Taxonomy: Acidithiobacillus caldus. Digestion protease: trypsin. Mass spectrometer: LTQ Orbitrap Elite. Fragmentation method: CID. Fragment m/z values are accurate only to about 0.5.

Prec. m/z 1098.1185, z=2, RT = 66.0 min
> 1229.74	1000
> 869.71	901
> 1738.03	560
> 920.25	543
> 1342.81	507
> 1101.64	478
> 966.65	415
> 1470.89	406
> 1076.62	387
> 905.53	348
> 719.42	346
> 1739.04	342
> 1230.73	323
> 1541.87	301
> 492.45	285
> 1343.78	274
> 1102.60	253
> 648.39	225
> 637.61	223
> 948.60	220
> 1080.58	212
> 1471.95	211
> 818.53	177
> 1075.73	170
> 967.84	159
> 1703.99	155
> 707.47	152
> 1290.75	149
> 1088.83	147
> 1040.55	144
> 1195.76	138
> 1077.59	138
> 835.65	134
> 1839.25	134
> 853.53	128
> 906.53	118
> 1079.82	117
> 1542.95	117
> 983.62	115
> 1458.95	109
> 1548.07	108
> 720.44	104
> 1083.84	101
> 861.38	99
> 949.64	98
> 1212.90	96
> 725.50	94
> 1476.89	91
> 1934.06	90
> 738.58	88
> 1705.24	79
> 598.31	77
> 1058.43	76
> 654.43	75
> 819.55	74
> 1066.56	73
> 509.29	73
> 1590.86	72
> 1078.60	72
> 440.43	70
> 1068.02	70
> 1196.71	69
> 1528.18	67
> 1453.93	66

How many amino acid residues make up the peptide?
22 amino acid residues.

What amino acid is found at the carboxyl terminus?
Arginine (R).

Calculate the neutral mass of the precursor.
Neutral mass: 2194.222 Da; formula: (m/z − 1.00728) × 2.

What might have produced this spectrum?
TGVVTPVAQLQPVSVAGVMVSR
Confidence: very high, 99%
Next best: none in contention

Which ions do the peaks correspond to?
440.43 (b5-H2O), 492.45 (y4), 648.39 (y6), 654.43 (b7), 707.47 (b8-H2O), 719.42 (y7), 720.44 (y7 M+1), 725.50 (b8), 818.53 (y8), 819.55 (y8 M+1), 835.65 (b9-H2O), 853.53 (b9), 869.71 (y17²⁺), 905.53 (y9), 906.53 (y9 M+1), 920.25 (y18²⁺), 948.60 (b10-H2O), 966.65 (b10), 967.84 (b10 M+1), 1066.56 (a11), 1076.62 (b11-H2O), 1077.59 (b11-H2O M+1), 1101.64 (y11), 1102.60 (y11 M+1), 1229.74 (y12), 1230.73 (y12 M+1), 1290.75 (b13), 1342.81 (y13), 1343.78 (y13 M+1), 1453.93 (y14-NH3), 1458.95 (b15-H2O), 1470.89 (y14), 1471.95 (y14 M+1), 1476.89 (b15), 1541.87 (y15), 1542.95 (y15 M+1), 1548.07 (b16), 1703.99 (b18), 1738.03 (y17), 1739.04 (y17 M+1), 1839.25 (y18), 1934.06 (b20)

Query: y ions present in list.
y4, y6, y7, y8, y9, y11, y12, y13, y14, y15, y17 and y18.

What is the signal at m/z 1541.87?
m/z 1541.87 represents y15, namely the last 15 residues (AQLQPVSVAGVMVSR), charge 1+.

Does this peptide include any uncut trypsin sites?
The peptide contains none.

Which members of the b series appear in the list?
b7, b8, b9, b10, b13, b15, b16, b18 and b20.